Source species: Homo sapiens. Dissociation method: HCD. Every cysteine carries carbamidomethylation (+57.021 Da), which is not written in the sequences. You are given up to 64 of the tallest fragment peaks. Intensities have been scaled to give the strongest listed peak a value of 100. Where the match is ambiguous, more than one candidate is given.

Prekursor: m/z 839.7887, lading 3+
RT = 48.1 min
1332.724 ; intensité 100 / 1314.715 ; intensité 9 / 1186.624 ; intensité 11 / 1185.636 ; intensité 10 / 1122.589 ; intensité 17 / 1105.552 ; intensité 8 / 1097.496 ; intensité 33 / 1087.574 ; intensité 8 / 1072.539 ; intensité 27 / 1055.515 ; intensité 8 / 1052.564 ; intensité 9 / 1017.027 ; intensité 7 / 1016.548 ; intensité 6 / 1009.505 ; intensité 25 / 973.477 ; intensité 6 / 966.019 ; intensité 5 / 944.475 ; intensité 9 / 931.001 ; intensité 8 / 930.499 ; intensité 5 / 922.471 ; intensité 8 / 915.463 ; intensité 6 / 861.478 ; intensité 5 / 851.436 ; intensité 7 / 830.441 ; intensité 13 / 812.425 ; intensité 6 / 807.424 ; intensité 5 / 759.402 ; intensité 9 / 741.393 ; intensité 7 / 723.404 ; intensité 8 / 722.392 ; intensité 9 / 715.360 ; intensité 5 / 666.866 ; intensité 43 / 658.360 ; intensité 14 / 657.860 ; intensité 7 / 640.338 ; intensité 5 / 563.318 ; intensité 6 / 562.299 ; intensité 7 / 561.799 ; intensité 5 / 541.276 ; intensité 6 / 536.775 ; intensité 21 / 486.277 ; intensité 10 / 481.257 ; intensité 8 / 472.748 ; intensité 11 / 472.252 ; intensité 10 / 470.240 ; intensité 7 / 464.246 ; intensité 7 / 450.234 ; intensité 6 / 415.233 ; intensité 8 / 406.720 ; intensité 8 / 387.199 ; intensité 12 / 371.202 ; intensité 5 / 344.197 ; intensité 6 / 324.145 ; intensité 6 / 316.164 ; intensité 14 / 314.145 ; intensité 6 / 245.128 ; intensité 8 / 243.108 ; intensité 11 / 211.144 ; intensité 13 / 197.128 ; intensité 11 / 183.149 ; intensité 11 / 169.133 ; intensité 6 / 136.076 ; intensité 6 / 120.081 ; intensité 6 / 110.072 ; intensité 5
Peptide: VPFAATATANQIPIISAEHLTSHK (0.90); else PVFAATATANQIPIISAEHLTSHK (0.10)
Modified residues: none; Molecular formula: C113H181N31O34; Bond coverage: 18 of 23; From protein: Muscleblind-like protein 1 (MBNL1, Q9NR56); Residues: 360-383; Species: Homo sapiens; Observed mass: 2516.344 Da
Peak annotations for the first candidate:
110.072 → immonium H
120.081 → immonium F
169.133 → a2
183.149 → internal IP-CO
197.128 → b2
211.144 → internal IP
243.108 → internal NQ
245.128 → internal PF
314.145 → internal ANQ
316.164 → internal PFA
344.197 → b3
371.202 → y3
387.199 → internal PFAA
415.233 → b4
472.252 → y4
561.799 → y10²⁺
562.299 → y10²⁺ 13C
640.338 → b7-H2O
657.860 → y12-H2O²⁺
658.360 → b7
666.866 → y12²⁺
722.392 → y6
723.404 → y13²⁺
741.393 → b8-H2O
759.402 → b8
812.425 → b9-H2O
830.441 → b9
851.436 → y7
922.471 → y8
930.499 → y17²⁺
931.001 → y17²⁺ 13C
944.475 → b10
966.019 → y18²⁺
1009.505 → y9
1016.548 → y19²⁺
1055.515 → b11-NH3
1072.539 → b11
1087.574 → y21²⁺
1105.552 → y10-NH3
1122.589 → y10
1185.636 → b12
1314.715 → y12-H2O
1332.724 → y12